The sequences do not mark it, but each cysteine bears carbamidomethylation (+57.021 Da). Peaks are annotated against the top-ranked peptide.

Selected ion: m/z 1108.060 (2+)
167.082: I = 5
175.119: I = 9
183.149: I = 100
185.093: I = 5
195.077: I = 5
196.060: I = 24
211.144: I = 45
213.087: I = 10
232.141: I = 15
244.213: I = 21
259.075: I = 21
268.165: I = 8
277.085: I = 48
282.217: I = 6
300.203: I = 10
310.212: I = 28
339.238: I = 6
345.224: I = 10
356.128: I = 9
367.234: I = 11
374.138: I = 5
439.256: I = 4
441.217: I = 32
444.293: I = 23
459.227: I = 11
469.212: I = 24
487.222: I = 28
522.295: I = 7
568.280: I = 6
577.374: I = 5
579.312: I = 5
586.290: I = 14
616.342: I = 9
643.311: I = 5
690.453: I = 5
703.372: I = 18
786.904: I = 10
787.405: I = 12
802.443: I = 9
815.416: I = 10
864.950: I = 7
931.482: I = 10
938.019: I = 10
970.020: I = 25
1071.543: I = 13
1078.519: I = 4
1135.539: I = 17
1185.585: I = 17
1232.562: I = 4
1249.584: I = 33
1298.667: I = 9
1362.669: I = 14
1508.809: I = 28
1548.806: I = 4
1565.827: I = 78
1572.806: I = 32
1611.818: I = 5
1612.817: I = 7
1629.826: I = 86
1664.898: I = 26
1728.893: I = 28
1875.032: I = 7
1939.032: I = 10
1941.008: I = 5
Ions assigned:
  183.149 int. PI-CO
  1629.826 y16
  1565.827 y16-CH4SO
  277.085 b2
  211.144 int. PI
  1249.584 y12
  1572.806 y15
  310.212 int. PIV
  487.222 b4
  1728.893 y17
  1508.809 y15-CH4SO
  1664.898 y17-CH4SO
  970.020 y19++
  469.212 b4-H2O
  444.293 y4
  259.075 b2-H2O
  703.372 y7
  1135.539 y11
  1185.585 y12-CH4SO
  232.141 y2
  1362.669 y13
  586.290 b5
  1071.543 y11-CH4SO
  787.405 y15++ M+1
  459.227 a4
  367.234 int. PIVG
  786.904 y15++
  345.224 y3
  815.416 y16++
  213.087 b2-CH4SO
  931.482 y9
  938.019 y19-CH4SO++
  1939.032 y19
  175.119 y1
  1298.667 y13-CH4SO
  802.443 y8
  616.342 y6
  356.128 b3-H2O
  268.165 int. GPL
  1875.032 y19-CH4SO
  864.950 y17++
  522.295 b5-CH4SO
  1612.817 y16-H2O M+1
  579.312 b6-CH4SO
  1611.818 y16-H2O
  374.138 b3
  577.374 int. PIVGPL
  643.311 b6
  1078.519 y10
  1232.562 y12-NH3
Assignment: EM[Oxidation]PIVGPLLNGM[Oxidation]EVSGDVLGR (0.99)
PTMs: oxidation on M2 and oxidation on M12
Molecular formula: C94H159N25O32S2
Calculated monoisotopic mass: 2214.1024 Da
Cleavages seen: 17 of 20
Protein match: Rap-GAP domain-containing protein (EHI_138990, B1N3Q0)
Residues: 1308-1328
Organism: Entamoeba histolytica
Measured neutral mass: 2214.105 Da
Residues the ladder does not order: E1-M2, P7-L8, G16-D17

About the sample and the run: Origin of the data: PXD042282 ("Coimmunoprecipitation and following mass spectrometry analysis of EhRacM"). The origin of the sample is Entamoeba histolytica HM-1:IMSS. Experimental condition: strain: HM-1:IMSS; material: trophozoites; genotype: empty vector (pEhEx-HA mock); treatment: DSP crosslinking; medium: BIS medium; extract: anti-HA co-immunoprecipitation eluate. Protease used: trypsin. Instrument | Orbitrap Fusion Lumos.